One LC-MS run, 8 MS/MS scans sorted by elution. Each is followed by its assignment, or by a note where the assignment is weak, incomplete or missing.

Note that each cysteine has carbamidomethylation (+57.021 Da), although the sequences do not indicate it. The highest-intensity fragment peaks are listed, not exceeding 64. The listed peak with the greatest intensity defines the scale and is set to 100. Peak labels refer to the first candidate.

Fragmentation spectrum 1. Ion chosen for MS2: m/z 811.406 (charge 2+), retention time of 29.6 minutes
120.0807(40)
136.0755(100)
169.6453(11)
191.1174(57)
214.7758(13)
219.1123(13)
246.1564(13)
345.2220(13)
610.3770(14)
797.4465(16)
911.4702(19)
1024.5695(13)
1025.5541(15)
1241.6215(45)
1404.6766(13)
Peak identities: 136.0755 imm(Y), 191.1174 a2, 120.0807 imm(F), 911.4702 y8, 610.3770 y5, 246.1564 y2, 219.1123 b2, 345.2220 y3
Best match: AFYSELDDAHKVAR
Match confidence: very likely
Other candidates: none
Calculated mass: 1620.7896 Da
Residues whose order the peaks leave open: A1-F2, Y3-L6, D7-A9, H10-K11, A13-R14

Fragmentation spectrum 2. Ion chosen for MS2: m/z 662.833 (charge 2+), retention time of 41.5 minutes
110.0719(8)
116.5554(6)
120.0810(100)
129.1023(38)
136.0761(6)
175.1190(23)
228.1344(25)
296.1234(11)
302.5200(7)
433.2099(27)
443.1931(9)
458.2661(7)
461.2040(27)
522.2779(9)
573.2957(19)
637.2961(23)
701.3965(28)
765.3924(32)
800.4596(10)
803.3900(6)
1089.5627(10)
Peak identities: 120.0810 imm(F), 765.3924 y6, 701.3965 y6-CH4SO, 461.2040 b4, 433.2099 a4, 637.2961 y5, 175.1190 y1, 573.2957 y5-CH4SO, 296.1234 b3-H2O, 800.4596 y7-CH4SO, 443.1931 b4-H2O, 522.2779 y4, 803.3900 b7
Best match: (-17.03)-QTTFVKDVM(+15.99)TR
Match confidence: near certain
Other candidates: none
Calculated mass: 1323.6493 Da
Residues whose order the peaks leave open: Q1-F4, V8-T10

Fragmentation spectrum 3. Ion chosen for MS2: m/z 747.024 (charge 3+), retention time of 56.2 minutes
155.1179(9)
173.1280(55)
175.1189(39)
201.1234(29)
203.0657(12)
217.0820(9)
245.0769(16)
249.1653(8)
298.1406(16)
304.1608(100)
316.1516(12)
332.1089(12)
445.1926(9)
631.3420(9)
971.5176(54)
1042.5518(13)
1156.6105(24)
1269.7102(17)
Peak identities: 304.1608 y2, 173.1280 a2, 971.5176 y8, 175.1189 y1, 201.1234 b2, 245.0769 int(DE), 298.1406 b3-H2O, 1042.5518 y9, 316.1516 b3, 203.0657 int(SD), 332.1089 int(SDE), 631.3420 y5, 217.0820 int(ES), 445.1926 b4
Best match: LSDESGYAM(+15.99)LNAPKDVLDER
Match confidence: very likely
Other candidates: none
Calculated mass: 2238.0474 Da
Residues whose order the peaks leave open: L1-S2, S5-N11, P13-D15, V16-D18

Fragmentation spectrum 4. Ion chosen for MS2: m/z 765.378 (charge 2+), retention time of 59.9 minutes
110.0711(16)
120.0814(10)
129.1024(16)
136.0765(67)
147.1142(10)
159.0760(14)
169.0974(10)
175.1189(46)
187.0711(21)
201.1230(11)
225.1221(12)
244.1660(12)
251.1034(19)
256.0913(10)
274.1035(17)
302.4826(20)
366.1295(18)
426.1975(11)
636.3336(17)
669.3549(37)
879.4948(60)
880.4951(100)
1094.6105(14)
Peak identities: 136.0765 imm(Y), 879.4948 y9, 669.3549 y7, 187.0711 b2, 251.1034 int(SY), 366.1295 int(SYD), 274.1035 b3, 129.1024 y1-H2O, 159.0760 a2, 244.1660 y2, 426.1975 int(PAAGE), 169.0974 int(PA), 147.1142 y1, 256.0913 b3-H2O
Best match: DASYDVPLPAAGEPK
Match confidence: very likely
Other candidates: none
Calculated mass: 1528.7409 Da
Residues whose order the peaks leave open: D1-A2, Y4-V6, P7-L8, P9-E13

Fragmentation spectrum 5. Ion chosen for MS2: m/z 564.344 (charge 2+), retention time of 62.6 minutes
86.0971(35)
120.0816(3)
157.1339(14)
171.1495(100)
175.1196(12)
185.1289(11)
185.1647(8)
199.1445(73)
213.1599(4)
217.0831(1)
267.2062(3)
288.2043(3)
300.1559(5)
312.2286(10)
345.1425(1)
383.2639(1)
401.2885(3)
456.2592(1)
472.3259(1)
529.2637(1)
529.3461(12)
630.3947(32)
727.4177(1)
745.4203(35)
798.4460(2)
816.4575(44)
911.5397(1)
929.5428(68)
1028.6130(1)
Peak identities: 171.1495 a2, 199.1445 b2, 929.5428 y9, 816.4575 y8, 745.4203 y7, 86.0971 imm(L/I), 630.3947 y6, 157.1339 int(LA-CO), 175.1196 y1, 529.3461 y5, 185.1289 int(LA), 312.2286 b3, 185.1647 int(VL-CO), 300.1559 int(LAD), 213.1599 int(VL), 401.2885 y3, 288.2043 y2, 798.4460 y8-H2O, 911.5397 y9-H2O, 472.3259 y4, 1028.6130 y10, 383.2639 b4, 217.0831 int(DT), 727.4177 y7-H2O, 345.1425 int(ADTG)
Best match: VVLADTGALLR
Match confidence: near certain
Other candidates: none
Calculated mass: 1126.6710 Da
Residues whose order the peaks leave open: none

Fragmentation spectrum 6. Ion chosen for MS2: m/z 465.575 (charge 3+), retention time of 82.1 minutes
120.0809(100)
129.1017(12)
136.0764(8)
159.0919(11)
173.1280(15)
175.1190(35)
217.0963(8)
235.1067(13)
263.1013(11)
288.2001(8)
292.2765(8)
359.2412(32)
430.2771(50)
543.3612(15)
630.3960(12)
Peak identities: 120.0809 imm(F), 430.2771 y4, 175.1190 y1, 359.2412 y3, 543.3612 y5, 235.1067 a2, 630.3960 y6, 263.1013 b2, 288.2001 y2
Best match: FDMAGAATSLAAIR
Match confidence: toss-up
Other candidates: FDMAGAATSLAALR (toss-up)
The sequence fits with Ile and with Leu.

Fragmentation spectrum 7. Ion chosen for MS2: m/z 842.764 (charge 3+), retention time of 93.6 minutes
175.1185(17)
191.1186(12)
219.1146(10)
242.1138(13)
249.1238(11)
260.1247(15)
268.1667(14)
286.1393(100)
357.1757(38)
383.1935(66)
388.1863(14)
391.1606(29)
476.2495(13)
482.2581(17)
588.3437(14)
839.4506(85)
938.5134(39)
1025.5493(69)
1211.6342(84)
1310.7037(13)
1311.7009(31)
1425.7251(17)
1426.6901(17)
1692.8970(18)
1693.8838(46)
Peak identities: 286.1393 b3, 839.4506 y9, 1211.6342 y12, 1025.5493 y11, 383.1935 int(PGID), 938.5134 y10, 357.1757 b4, 1692.8970 y17, 175.1185 y1, 1425.7251 y14, 482.2581 int(PGIDV), 260.1247 int(TSA), 588.3437 y6, 268.1667 int(PGI), 242.1138 int(TSA-H2O), 1310.7037 y13, 191.1186 int(AF-CO), 249.1238 int(FT), 219.1146 int(AF)
Best match: GLDAFTSAAPGIDVWSVGGHSLGGVR
Match confidence: very likely
Other candidates: none
Calculated mass: 2525.2663 Da
Residues whose order the peaks leave open: G1-D3, F5-A9, P10-I12, G18-H20, S21-V25

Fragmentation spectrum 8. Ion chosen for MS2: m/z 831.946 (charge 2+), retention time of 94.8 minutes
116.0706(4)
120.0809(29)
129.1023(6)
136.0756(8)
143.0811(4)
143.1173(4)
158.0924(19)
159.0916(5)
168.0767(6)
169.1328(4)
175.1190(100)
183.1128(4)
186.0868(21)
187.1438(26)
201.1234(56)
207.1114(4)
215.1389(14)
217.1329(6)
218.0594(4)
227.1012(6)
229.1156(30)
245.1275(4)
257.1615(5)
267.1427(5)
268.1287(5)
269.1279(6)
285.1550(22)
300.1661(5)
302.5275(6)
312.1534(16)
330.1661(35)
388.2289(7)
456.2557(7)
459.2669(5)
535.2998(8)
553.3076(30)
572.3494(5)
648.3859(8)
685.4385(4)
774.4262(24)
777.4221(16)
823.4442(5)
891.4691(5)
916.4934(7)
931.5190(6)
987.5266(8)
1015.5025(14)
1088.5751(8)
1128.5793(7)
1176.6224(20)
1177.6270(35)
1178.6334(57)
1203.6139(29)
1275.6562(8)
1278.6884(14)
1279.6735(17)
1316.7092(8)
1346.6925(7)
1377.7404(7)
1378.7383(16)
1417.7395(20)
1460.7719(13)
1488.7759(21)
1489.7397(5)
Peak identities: 175.1190 y1, 201.1234 a2, 330.1661 b3, 553.3076 y10(2+), 229.1156 b2, 120.0809 imm(F), 1203.6139 y11-NH3, 187.1438 int(IT-CO), 774.4262 y14(2+), 1488.7759 b14, 1417.7395 b13, 158.0924 y1-NH3, 777.4221 y7, 312.1534 b3-H2O, 1015.5025 b9, 215.1389 int(IT), 1460.7719 a14, 987.5266 y9-NH3, 1275.6562 b11, 1088.5751 y10-NH3, 1316.7092 y12-NH3, 535.2998 y5, 648.3859 y6, 916.4934 y8-NH3, 388.2289 y4, 1346.6925 b12, 1128.5793 b10, 300.1661 y3-NH3, 143.0811 int(AA)
Best match: DITLDTARELFAAAR
Match confidence: near certain
Other candidates: none
Calculated mass: 1661.8737 Da
Residues whose order the peaks leave open: L4-D5, T6-R8

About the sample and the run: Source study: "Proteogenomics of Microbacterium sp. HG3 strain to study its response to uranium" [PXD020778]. In terms of species, the sample is from Microbacterium sp. Sample conditions: strain: HG3. Proteins were cut into peptides with trypsin. Acquisition instrument: Q Exactive HF.